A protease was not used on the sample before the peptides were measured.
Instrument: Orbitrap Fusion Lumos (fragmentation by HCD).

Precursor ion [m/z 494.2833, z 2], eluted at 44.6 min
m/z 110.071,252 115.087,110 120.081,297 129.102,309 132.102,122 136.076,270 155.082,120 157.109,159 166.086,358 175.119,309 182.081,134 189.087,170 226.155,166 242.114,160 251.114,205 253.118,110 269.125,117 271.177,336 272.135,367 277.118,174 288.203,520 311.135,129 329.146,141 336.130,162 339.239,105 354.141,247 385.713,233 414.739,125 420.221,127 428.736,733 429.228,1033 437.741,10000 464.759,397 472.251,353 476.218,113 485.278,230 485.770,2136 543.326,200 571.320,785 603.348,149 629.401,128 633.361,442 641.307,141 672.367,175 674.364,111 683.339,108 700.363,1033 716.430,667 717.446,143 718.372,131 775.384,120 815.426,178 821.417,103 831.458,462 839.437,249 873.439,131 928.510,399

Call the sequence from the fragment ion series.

The 2+ precursor ion, m/z 494.2833, has neutral mass 986.552 Da.

From the C-terminus, the y series, with water plus one proton (19.018) as its origin:
y1 132.102: +113.084 = L/I
y2 288.203: +156.101 = R
y? 629.401: +341.198 = unidentified residues
y? 716.430: +87.029 = S
y? 831.458: +115.028 = D
Difference between MH+ and the last y ion: 156.10 = R

b series, N-terminal end first, starting from the mass of a proton (1.007):
b2 272.135: +271.128 = a gap that may be D + R (this step gives no order)
b4 472.251: +200.116 = a gap that may be L/I + S, or T + V (this step gives no order)
b5 571.320: +99.069 = V
b6 700.363: +129.043 = E
Remainder from the last b ion to MH+ minus water: 269.19 = a gap that may be L/I + R (this step gives no order)

b 472.251 plus y 629.401 differs from the neutral mass plus two protons by 113.09 = L/I

The peptide matched here is RDSLVERL; its mass is calculated as 986.551 Da. These steps cannot tell L from I.

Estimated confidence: 0.99
Assignments:
- 132.102: y1
- 271.177: y2-NH3
- 272.135: b2
- 288.203: y2
- 420.221: b7-NH3²⁺
- 428.736: b7²⁺
- 472.251: b4
- 485.278: precursor-H2O²⁺
- 485.770: precursor-NH3²⁺
- 543.326: a5
- 571.320: b5
- 629.401: y5
- 672.367: a6
- 683.339: b6-NH3
- 700.363: b6
- 716.430: y6
- 831.458: y7
- 839.437: b7-NH3